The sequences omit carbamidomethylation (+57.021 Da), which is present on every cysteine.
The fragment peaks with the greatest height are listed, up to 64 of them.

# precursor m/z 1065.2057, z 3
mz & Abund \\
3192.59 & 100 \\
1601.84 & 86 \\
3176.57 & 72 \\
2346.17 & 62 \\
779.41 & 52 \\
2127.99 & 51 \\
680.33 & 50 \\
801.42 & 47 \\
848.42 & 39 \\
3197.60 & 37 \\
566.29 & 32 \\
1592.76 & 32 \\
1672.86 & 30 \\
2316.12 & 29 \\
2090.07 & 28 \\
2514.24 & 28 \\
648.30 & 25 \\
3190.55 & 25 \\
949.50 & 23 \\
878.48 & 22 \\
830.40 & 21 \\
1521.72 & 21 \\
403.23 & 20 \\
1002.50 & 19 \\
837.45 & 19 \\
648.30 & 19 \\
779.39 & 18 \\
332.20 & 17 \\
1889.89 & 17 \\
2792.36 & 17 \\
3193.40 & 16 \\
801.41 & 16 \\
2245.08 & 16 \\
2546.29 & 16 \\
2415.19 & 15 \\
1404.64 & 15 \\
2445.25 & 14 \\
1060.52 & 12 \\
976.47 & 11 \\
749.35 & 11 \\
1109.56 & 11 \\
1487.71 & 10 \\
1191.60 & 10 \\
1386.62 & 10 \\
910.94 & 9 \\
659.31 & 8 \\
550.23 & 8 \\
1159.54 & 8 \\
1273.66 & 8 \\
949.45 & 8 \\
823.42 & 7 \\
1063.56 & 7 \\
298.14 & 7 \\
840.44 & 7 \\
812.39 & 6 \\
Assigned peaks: 332.20 (y3+ +QGK), 403.23 (y4+ +A), 566.29 (y5+ +Y), 680.33 (y6+ +N), 779.41 (y7+ +V), 878.48 (y8+ +V), 949.50 (y9+ +A), 1063.56 (y10+ +N), 1191.60 (y11+ +Q), 1601.84 (y15+), 801.42 (y15++), 1672.86 (y16+ +A), 2090.07 (y21+), 1109.56 (y22++ +Q), 2346.17 (y23+ +Q), 2445.25 (y24+ +V), 2546.29 (y25+ +T), 1273.66 (y25++), 648.30 (b6+), 749.35 (b7+ +T), 848.42 (b8+ +V), 976.47 (b9+ +Q), 1521.72 (b15+), 1592.76 (b16+ +A), 1889.89 (b19+ +PEA), 2245.08 (b22+ +IQN), 2316.12 (b23+ +A), 2415.19 (b24+ +V), 2514.24 (b25+ +V), 830.40 (b8-H2O+), 1404.64 (b14-H2O+)
ID: DGYVNVTVQQGSSSVAPEAIQNAVVNYAQGK [0.99]
Chemical formula: C137H217N39O49 | Bond coverage: 17 of 30 | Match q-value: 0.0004 | Specificity: one end was not made by the enzyme | Stretches of unproven order: D1-V6, G11-V15, P17-A19, Q29-K31

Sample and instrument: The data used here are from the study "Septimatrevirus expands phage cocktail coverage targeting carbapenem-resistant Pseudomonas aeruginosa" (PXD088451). Protease used: trypsin. MS instrument: timsTOF HT.